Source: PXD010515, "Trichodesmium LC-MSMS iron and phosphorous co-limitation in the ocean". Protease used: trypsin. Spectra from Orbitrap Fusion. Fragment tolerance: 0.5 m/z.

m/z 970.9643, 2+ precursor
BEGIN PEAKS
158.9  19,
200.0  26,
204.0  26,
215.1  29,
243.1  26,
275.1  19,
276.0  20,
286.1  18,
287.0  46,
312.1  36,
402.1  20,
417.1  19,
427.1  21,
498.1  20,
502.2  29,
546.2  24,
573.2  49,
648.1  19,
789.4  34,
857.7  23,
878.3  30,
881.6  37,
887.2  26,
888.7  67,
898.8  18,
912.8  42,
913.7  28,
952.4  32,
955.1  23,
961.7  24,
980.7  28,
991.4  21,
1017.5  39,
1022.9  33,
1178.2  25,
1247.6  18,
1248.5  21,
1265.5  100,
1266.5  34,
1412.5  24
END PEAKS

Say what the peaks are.
204.0 = y2, 275.1 = y3, 502.2 = y5, 573.2 = y6, 789.4 = y8, 952.4 = y9, 1265.5 = y12, 1412.5 = y13, 243.1 = b2, 1247.6 = y12-H2O, 1248.5 = y12-NH3, 312.1 = b3-H2O, 215.1 = a2, 961.7 = precursor-H2O 2+, 1266.5 = y12 M+1

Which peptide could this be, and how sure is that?
1) EISAQFPSEYSEANLAGK, probability 99%

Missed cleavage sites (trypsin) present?
No, none.

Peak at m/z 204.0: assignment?
m/z: 204.0 | Ion: y2 | Description: the last 2 residues (GK), charge 1+